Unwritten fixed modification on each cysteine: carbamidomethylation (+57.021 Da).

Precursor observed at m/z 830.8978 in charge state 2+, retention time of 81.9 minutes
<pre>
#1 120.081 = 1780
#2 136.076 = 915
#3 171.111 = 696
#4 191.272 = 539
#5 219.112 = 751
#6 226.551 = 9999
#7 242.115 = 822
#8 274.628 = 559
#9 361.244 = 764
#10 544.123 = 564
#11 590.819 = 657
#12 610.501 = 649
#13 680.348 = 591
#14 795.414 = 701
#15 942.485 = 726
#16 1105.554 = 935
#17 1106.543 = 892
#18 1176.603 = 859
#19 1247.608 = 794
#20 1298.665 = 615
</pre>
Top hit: DGPGSAAYFAAYELTK
Probability correct: 0.90
Elemental formula: C76H109N17O25; Calculated monoisotopic mass: 1659.7781 Da; Error: +1.8 ppm; Bonds covered: 6 of 15; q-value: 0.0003; Order taken from the database: D1-S5, A10-E13, L14-K16
Marked peaks:
  361.24 y3
  795.41 y7
  942.49 y8
  1105.55 y9
  1176.60 y10
  1247.61 y11
  242.12 a3
  120.08 imm F
  136.08 imm Y

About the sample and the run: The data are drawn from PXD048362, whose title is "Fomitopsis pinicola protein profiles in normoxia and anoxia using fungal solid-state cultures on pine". The specimen is from Fomitopsis pinicola. The enzyme used for digestion was trypsin. Instrument for these spectra: Orbitrap Exploris 480.